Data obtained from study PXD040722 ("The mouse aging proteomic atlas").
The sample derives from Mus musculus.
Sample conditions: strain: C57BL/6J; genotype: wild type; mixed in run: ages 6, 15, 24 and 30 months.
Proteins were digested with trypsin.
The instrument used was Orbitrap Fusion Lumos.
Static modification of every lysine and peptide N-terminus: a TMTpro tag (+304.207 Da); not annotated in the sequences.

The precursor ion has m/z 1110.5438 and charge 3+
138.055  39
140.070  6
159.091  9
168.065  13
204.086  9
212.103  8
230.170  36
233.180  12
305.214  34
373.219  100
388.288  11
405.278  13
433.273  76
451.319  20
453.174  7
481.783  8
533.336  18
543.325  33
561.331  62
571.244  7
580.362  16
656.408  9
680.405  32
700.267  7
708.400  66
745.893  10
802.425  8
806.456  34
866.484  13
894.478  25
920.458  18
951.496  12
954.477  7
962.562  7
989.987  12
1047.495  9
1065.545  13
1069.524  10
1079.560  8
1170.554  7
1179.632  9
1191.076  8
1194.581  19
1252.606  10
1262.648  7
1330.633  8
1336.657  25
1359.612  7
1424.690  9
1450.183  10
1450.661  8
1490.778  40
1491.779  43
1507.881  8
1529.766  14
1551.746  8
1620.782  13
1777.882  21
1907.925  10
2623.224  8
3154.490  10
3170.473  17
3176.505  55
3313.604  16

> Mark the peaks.
451.32 = y1+ +K, 580.36 = y2+ +E, 806.46 = y4+ +PE, 962.56 = y5+ +R, 481.78 = y5++, 1490.78 = y10+, 745.89 = y10++, 1777.88 = y13+ +GTE, 433.27 = b1+ +Q, 561.33 = b2+ +Q, 708.40 = b3+ +F, 894.48 = b4+ +W, 951.50 = b5+ +G, 1065.55 = b6+ +N, 1194.58 = b7+ +E, 543.33 = b2-H2O+, 405.28 = a1+, 533.34 = a2+, 680.41 = a3+, 866.48 = a4+, 159.09 = W immonium, 305.21 = cleaved tag, 1491.78 = y10+ 13C

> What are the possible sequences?
QQFWGNEGTAEGTEPSQSERPEEK (99%)